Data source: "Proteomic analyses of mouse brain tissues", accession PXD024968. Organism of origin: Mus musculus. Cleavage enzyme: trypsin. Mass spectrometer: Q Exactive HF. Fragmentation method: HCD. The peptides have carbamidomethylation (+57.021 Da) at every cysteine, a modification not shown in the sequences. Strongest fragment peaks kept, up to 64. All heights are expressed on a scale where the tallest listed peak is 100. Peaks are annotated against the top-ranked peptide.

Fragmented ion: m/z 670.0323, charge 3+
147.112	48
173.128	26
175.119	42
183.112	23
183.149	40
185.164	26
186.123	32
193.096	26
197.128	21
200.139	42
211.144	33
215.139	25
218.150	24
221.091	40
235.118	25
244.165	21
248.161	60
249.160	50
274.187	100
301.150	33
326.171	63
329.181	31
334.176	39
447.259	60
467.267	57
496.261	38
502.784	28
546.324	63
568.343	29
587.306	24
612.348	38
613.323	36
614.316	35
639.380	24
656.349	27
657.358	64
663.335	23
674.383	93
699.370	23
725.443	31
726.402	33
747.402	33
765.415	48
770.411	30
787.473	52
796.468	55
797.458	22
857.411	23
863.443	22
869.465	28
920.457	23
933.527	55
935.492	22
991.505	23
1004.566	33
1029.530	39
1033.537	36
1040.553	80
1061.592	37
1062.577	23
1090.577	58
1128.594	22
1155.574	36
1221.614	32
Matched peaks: 147.112 (y(1)), 200.139 (y(2)-H2O), 218.150 (y(2)), 301.150 (int(TQA)), 326.171 (int(PLD)), 329.181 (y(3)-NH3), 447.259 (y(4)), 546.324 (y(5)), 657.358 (y(6)-NH3), 674.383 (y(6)), 699.370 (y(13)-H2O++), 747.402 (b(7)-H2O), 765.415 (b(7)), 787.473 (y(7)), 1033.537 (y(9)), 1062.577 (a(10)), 1090.577 (b(10)), 1128.594 (y(10)-H2O), 1221.614 (b(11))
Sequence: SKTIYTAPLDMIQVTQAK (99%)
Molecular formula: C89H150N22O28S; Precursor error: +2.0 ppm; Protein's organism: Mus musculus; Precursor neutral mass: 2007.075 Da; Stretches of unproven order: S1-A7, P8-L9, T15-Q16